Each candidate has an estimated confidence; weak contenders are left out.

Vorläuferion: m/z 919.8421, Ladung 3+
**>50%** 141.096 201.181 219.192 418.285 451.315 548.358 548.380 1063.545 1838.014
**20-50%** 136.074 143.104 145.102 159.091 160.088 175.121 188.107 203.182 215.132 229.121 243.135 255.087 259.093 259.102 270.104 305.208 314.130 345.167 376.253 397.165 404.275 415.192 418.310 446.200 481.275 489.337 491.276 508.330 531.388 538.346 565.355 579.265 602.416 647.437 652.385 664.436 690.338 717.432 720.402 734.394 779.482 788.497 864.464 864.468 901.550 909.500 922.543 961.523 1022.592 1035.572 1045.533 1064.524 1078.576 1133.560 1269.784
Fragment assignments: 451.32 -> y1, 602.42 -> b3, 788.50 -> b5, 901.55 -> b6, 136.07 -> immonium Y, 538.35 -> y2, 376.25 -> b1, 922.54 -> y6, 489.34 -> b2, 1078.58 -> y18++, 717.43 -> b4
Candidate: (itraq8)-ALLN(deam)AIGNLELTGSYAEALSK(itraq8), probability 0.55

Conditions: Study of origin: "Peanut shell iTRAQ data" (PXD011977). The biological source of the sample is Arachis hypogaea. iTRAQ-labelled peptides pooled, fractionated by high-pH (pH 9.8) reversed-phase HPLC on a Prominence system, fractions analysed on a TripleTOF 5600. Sample details: run type: fraction series; material: shell; extract: high-pH reversed-phase peptide fraction; itraq channels: mixed treatment conditions. enzyme=trypsin. Mass spectrometer: TripleTOF 5600.